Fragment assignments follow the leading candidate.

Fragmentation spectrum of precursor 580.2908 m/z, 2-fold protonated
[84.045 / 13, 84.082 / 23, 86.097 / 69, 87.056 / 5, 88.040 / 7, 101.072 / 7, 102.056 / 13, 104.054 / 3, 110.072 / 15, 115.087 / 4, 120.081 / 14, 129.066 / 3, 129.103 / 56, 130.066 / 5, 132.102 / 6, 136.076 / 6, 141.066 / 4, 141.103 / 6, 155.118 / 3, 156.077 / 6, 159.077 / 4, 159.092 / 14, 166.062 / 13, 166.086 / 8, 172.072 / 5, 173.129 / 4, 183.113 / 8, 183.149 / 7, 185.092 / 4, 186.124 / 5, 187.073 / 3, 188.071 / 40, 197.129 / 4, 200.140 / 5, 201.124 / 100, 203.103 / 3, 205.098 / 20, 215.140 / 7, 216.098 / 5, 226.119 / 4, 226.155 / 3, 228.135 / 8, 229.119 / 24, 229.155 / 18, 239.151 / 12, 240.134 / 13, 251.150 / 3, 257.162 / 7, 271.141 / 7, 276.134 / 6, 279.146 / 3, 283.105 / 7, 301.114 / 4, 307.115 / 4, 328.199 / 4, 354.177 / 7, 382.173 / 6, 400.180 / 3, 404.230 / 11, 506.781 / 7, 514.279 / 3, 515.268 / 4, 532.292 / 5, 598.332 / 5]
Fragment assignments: 205.098 y1 +W, 276.134 y2 +A, 404.230 y3 +K, 532.292 y4 +Q, 229.119 b2 +DL, 514.279 y4-H2O, 88.040 a1, 201.124 a2, 271.141 int(GNV), 283.105 int(EGN-H2O), 301.114 int(EGN), 328.199 int(QKA), 400.180 int(EGNV), 84.045 E-H2O immonium, 84.082 K-NH3 immonium, 86.097 L/I immonium, 87.056 N immonium, 101.072 Q immonium, 102.056 E immonium, 159.092 W immonium
Assignment: DLEGNVQKAW
Posterior probability: 0.99
Also possible: -
PTMs: none
Molecular formula: C51H78N14O17
Theoretical neutral mass: 1158.5669 Da
Share of listed intensity explained: 49%
Cleavages seen: 5 of 9
Source protein: Putative NHL repeat protein (NITMOv2_1342, A0A0K2G9Z7)
Protein positions: 245-254
Species: Nitrospira moscoviensis
Measured neutral mass: 1158.567 Da

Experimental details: This sample is of Nitrospira moscoviensis origin. The sample: strain: M-1; genome: NZ_CP011801.1; material: cells; medium: NOB mineral salts medium with nitrite; setting: membrane bioreactor, steady state; extract: membrane protein fraction (DDM solubilised). For digestion, chymotrypsin was used. Spectrometer: Q Exactive.